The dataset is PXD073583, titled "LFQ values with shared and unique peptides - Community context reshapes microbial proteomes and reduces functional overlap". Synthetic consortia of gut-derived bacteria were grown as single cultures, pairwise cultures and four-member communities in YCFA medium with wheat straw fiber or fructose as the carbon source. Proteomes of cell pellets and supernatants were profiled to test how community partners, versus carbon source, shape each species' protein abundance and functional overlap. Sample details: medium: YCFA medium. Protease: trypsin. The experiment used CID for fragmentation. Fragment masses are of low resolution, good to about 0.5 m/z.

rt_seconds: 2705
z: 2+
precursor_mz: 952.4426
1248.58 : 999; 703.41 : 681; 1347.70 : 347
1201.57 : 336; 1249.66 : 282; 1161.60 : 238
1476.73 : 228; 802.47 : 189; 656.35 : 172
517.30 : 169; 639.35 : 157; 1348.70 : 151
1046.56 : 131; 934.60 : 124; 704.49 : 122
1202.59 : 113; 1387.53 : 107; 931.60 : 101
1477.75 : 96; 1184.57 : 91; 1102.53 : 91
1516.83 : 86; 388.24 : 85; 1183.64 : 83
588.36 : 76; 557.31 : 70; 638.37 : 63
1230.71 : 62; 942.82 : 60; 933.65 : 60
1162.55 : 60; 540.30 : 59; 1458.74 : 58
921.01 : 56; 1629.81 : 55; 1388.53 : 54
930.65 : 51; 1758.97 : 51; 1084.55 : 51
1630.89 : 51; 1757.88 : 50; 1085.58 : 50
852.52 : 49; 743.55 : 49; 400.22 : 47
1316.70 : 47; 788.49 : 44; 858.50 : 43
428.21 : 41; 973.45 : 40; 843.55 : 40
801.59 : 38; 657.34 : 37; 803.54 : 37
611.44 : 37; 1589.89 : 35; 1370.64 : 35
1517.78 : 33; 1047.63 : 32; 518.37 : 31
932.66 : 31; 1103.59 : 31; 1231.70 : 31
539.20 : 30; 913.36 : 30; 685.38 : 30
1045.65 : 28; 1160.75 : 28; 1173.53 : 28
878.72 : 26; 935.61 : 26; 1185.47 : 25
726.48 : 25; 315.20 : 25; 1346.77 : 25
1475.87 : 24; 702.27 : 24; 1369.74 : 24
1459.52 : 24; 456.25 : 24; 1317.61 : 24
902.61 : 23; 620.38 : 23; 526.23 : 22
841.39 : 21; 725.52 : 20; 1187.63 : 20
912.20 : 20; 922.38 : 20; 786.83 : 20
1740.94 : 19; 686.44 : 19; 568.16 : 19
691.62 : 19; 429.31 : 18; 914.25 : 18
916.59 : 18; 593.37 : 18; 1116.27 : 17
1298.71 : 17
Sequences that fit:
* AENIEVSDDEVN[+0.9840]AELQK (prob. 98%)
Calculated mass: 1902.8694 Da
Backbone bonds with an ion: 15 of 16
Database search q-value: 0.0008
Residues whose order the peaks leave open: A1-E2
Matched peaks: 388.24 is y3; 517.30 is y4; 588.36 is y5; 703.41 is y6; 802.47 is y7; 931.60 is y8; 1046.56 is y9; 1161.60 is y10; 1248.58 is y11; 1347.70 is y12; 1476.73 is y13; 1589.89 is y14; 852.52 is y15(2+); 315.20 is b3; 428.21 is b4; 557.31 is b5; 656.35 is b6; 858.50 is b8; 973.45 is b9; 1102.53 is b10; 1201.57 is b11; 1316.70 is b12; 1387.53 is b13; 1516.83 is b14; 1629.81 is b15; 1757.88 is b16; 685.38 is y6-18; 1458.74 is y13-18; 539.20 is b5-18; 540.30 is b5-17; 638.37 is b6-18; 639.35 is b6-17; 725.52 is b7-18; 726.48 is b7-17; 841.39 is b8-17; 1084.55 is b10-18; 1183.64 is b11-18; 1184.57 is b11-17; 1369.74 is b13-18; 1370.64 is b13-17; 400.22 is a4; 1173.53 is a11; 518.37 is y4 13C; 657.34 is b6 13C; 704.49 is y6 13C; 803.54 is y7 13C; 932.66 is y8 13C; 1047.63 is y9 13C; 1103.59 is b10 13C; 1162.55 is y10 13C; 1185.47 is b11-17 13C; 1202.59 is b11 13C; 1249.66 is y11 13C; 1317.61 is b12 13C; 1348.70 is y12 13C; 1388.53 is b13 13C; 1477.75 is y13 13C; 1517.78 is b14 13C; 1630.89 is b15 13C; 1758.97 is b16 13C